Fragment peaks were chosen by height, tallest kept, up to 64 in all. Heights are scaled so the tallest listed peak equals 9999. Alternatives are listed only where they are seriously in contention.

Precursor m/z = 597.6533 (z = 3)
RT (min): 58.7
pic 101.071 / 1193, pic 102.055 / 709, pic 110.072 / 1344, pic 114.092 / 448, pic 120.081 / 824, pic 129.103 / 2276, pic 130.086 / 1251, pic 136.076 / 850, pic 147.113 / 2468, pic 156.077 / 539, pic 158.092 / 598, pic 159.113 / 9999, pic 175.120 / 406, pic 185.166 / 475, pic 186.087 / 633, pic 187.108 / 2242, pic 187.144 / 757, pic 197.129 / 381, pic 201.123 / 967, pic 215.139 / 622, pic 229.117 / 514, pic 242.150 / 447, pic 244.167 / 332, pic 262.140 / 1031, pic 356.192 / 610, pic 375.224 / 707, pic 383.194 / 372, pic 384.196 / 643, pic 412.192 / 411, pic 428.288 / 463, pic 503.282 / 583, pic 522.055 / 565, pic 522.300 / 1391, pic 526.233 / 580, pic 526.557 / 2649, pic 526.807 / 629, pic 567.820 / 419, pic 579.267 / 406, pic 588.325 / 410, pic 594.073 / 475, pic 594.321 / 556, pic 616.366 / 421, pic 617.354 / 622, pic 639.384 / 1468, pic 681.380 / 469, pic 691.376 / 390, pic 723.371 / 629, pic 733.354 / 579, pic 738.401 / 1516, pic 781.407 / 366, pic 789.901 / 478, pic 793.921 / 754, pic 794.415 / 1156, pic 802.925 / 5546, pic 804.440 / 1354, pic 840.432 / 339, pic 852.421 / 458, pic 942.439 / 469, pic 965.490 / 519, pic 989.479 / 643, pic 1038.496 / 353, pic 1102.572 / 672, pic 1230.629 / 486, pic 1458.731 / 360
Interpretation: SVENQVRYAQIQLDK [99%]
Formula: C77H127N23O26; Monoisotopic mass: 1789.9323 Da; Mass error: +3.2 ppm; Share of listed intensity explained: 57%; Bond coverage: 10 of 14; Protein match: Beclin-1 (Becn1, O88597); Residues: 247-261; Protein's organism: Mus musculus; Observed mass: 1789.938 Da; Stretches of unproven order: S1-V2, R7-Q10
Fragment annotation: 159.113: a2 | 802.925: y13²⁺ | 147.113: y1 | 129.103: y1-H2O | 187.108: b2 | 738.401: y12²⁺ | 130.086: y1-NH3 | 101.071: Imm-Q | 794.415: y13-NH3²⁺ | 262.140: y2 | 201.123: int VE-CO | 136.076: Imm-Y | 793.921: y13-H2O²⁺ | 102.055: Imm-E | 375.224: y3 | 617.354: y10²⁺ | 503.282: y4 | 229.117: int VE | 681.380: y11²⁺ | 242.150: int QI | 616.366: y5 | 567.820: y9²⁺

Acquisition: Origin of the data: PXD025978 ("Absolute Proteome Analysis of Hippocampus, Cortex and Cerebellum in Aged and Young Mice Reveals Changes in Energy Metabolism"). The biological material was derived from Mus musculus. Conditions of this sample: strain: C57BL/10J; extract: SDS lysate, MED FASP LysC and trypsin digest. The proteins underwent trypsin digestion. Mass spectrometer: Q Exactive HF. Fragmentation method: HCD.